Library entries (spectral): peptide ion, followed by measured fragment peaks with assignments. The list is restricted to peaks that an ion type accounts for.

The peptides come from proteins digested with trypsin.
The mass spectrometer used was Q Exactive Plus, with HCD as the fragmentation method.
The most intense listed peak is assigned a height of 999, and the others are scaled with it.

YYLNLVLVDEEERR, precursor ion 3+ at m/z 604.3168
136.08 999 immonium Y
175.12 215 y1
299.14 373 a2
327.13 92 b2
331.22 54 y2
341.22 61 internal LNL
523.27 43 y8^2
572.80 56 y9^2
686.36 118 y11^2
718.35 92 y5
742.91 243 y12^2
743.41 260 y12^2 M+1
824.44 76 y13^2
Conf.: secure, 99%

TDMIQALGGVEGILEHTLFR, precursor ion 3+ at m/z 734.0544
101.07 105 immonium Q
102.06 94 immonium E
104.05 999 immonium M
120.08 323 immonium F
172.11 70 internal QA-CO
175.12 254 y1
185.13 112 internal AL
189.09 181 a2
200.10 241 internal QA
201.12 117 internal VE-CO
214.12 110 internal GGV
217.08 978 b2
217.14 351 internal MI-CO
228.13 148 internal LGG
229.12 110 internal VE
242.15 168 internal IQ
245.13 84 internal MI
247.07 92 internal DM
299.17 74 internal ALGG
313.19 359 internal IQA
320.13 67 a3
322.19 102 y2
330.11 86 b3-H2O
348.12 839 b3
373.19 96 internal MIQ
433.21 118 a4
435.27 118 y3
444.23 68 internal MIQA
461.20 81 b4
536.32 242 y4
642.29 70 b6-H2O
660.31 110 b6
673.38 417 y5
802.42 456 y6
806.44 104 y15^2
915.50 638 y7
1028.59 136 y8
1085.61 564 y9
1214.65 515 y10
1370.74 102 y12
1427.75 323 y13
1540.83 77 y14
1541.85 85 y14 M+1
Conf.: secure, 99%